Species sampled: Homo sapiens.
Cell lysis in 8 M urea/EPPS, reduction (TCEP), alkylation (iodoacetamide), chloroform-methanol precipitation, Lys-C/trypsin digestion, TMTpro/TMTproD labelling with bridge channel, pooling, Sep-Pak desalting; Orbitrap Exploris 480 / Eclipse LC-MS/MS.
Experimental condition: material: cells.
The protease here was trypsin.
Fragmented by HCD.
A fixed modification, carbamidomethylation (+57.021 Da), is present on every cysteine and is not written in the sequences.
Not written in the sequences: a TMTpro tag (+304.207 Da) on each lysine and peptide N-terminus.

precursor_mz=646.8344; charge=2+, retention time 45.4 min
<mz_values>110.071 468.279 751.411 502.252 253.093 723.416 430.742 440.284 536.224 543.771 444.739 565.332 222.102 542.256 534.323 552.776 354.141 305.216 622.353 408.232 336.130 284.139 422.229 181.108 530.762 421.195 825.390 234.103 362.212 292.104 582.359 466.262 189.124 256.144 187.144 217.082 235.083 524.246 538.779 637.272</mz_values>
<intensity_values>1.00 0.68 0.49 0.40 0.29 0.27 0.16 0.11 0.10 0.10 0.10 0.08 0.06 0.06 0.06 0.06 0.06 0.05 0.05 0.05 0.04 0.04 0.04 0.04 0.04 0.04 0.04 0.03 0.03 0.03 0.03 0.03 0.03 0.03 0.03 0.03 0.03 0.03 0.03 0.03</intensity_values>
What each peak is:
ion	m/z
immonium H	110.071
b1	468.279
b3	751.411
b5²⁺	502.252
internal HD	253.093
a3	723.416
a1	440.284
internal PWHD	536.224
b6-H2O²⁺	543.771
b4²⁺	444.739
b2	565.332
y5	542.256
b6²⁺	552.776
internal HDT	354.141
intact tag	305.216
internal HDT-H2O	336.130
internal PW	284.139
y7	825.390
y2	189.124
internal PW-CO	256.144
internal DT	217.082
y5-H2O	524.246
internal PWHDT	637.272
Assignment: YPWHDTLG, good
Precursor error: +1.6 ppm; Intensity explained: 84%; Bonds covered: 6 of 7; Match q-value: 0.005; Species: Homo sapiens; Neutral mass: 1291.654 Da; Residues the ladder does not order: L7-G8